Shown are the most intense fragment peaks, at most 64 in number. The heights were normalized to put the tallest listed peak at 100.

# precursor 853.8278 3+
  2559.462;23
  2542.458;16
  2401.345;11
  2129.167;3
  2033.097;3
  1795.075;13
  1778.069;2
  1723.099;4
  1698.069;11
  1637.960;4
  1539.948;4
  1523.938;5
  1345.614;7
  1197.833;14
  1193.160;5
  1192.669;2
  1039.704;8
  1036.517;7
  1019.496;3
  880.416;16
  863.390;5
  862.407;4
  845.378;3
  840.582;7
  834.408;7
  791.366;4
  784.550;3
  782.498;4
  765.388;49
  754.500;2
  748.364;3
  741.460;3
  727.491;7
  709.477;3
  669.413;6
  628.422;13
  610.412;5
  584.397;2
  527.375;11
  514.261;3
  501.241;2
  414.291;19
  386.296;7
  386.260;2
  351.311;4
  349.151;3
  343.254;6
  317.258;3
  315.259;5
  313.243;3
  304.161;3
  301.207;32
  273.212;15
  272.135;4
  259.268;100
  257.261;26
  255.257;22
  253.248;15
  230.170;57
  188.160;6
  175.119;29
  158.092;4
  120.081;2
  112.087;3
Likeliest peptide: (+229.16)-AILTVLK(+229.16)PNDRDSFNLER
Confidence: 0.99
PTMs: a TMT 6/10/11-plex tag on the N-terminus and a TMT 6/10/11-plex tag on K7 | Intensity explained: 56% | Cleavages seen: 12 of 17 | Residues whose order the peaks leave open: P8-D10, S13-L16
Peak identities: 112.087 -> immonium R-NH3; 120.081 -> immonium F; 158.092 -> y1-NH3; 175.119 -> y1; 230.170 -> cleaved tag; 272.135 -> internal-DR; 273.212 -> a1; 301.207 -> b1; 304.161 -> y2; 349.151 -> internal-SFN; 386.296 -> a2; 414.291 -> b2; 514.261 -> y4-NH3; 527.375 -> b3; 610.412 -> b4-H2O; 628.422 -> b4; 709.477 -> b5-H2O; 727.491 -> b5; 748.364 -> y6-NH3; 765.388 -> y6; 840.582 -> b6; 862.407 -> y7-H2O; 863.390 -> y7-NH3; 880.416 -> y7; 1019.496 -> y8-NH3; 1036.517 -> y8; 1197.833 -> b7; 1345.614 -> y11-NH3; 1778.069 -> b12-NH3; 1795.075 -> b12; 2033.097 -> y15; 2129.167 -> y16-NH3; 2559.462 -> precursor

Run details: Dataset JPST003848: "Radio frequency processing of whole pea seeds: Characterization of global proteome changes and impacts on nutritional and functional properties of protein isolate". The sample is from Lathyrus oleraceus subsp. oleraceus. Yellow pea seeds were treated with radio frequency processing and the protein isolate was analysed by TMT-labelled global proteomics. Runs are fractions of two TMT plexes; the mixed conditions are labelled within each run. Digested with trypsin. Analysis was carried out on Q Exactive.